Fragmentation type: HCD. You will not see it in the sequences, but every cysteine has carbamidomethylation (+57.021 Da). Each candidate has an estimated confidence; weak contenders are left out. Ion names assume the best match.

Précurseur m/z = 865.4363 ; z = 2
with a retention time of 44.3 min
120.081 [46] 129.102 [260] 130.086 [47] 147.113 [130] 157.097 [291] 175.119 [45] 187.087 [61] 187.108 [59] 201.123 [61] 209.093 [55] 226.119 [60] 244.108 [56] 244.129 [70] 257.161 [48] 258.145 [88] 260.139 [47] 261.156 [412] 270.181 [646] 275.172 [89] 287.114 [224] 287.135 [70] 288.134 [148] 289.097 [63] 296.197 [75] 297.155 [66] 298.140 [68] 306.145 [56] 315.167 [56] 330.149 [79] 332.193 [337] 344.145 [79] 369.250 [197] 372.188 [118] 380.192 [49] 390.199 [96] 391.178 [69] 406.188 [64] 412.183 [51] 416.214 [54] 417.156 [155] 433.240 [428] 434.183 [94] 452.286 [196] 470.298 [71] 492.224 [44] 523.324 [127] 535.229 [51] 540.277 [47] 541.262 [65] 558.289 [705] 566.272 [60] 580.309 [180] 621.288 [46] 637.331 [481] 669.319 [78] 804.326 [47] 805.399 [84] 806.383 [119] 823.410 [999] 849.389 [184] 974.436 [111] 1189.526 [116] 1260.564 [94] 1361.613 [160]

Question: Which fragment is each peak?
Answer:
- 129.102: a1
- 130.086: y1-NH3
- 147.113: y1
- 157.097: b1
- 201.123: int. VT
- 226.119: int. QP
- 244.129: y2-NH3
- 261.156: y2
- 270.181: b2
- 287.135: int. ASQ
- 289.097: int. QC
- 297.155: int. QPA
- 298.140: int. PAE
- 369.250: b3
- 372.188: y3-H2O
- 390.199: y3
- 412.183: int. PAEN
- 417.156: int. QCQ
- 452.286: b4-H2O
- 470.298: b4
- 523.324: b5-H2O
- 540.277: y5-H2O
- 541.262: y5-NH3
- 558.289: y5
- 669.319: y6-NH3
- 974.436: y8
- 1189.526: y10
- 1260.564: y11
- 1361.613: y12

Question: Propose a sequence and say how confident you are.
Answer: (+43.01)-LLVTASQCQQPAENK, 0.90

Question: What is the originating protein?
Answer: Adenylyl cyclase-associated protein 1 (CAP1, Q01518), residues 86 to 100.